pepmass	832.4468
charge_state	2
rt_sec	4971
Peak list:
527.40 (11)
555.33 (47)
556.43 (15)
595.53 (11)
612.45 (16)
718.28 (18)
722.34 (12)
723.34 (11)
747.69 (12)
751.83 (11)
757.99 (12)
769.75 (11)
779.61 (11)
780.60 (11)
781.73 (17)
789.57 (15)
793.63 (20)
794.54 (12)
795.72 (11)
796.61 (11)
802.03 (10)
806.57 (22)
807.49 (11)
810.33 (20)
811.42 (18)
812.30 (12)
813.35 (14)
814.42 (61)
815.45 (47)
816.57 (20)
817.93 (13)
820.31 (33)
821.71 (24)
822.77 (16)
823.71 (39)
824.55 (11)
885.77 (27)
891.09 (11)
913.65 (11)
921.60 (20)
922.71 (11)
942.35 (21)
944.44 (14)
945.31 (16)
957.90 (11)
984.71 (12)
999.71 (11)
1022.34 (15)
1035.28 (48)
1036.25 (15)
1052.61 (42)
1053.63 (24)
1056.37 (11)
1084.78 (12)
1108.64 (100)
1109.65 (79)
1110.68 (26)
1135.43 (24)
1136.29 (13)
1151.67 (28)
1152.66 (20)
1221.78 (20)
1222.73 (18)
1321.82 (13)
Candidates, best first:
1. TQLGLVMDGFNSLLR (near certain)
Formula: C73H122N20O22S
Calculated mass: 1662.8763 Da
Intensity explained: 19%
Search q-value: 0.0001
From protein: Phosphatidylinositol-3-phosphatase SAC1 (Sacm1l, Q9ES21)
Observed mass: 1662.879 Da
Peak identities:
806.57  y7
921.60  y8
1052.61  y9
1151.67  y10
1321.82  y12
612.45  b6
595.53  b6-NH3
823.71  p-H2O++
807.49  y7 iso1
922.71  y8 iso1
1053.63  y9 iso1
1152.66  y10 iso1

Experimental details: The sample was sourced from Rattus norvegicus. Protease used: trypsin. Measurements were performed with Orbitrap Fusion Lumos as the instrument. Fragment m/z values are accurate only to about 0.5.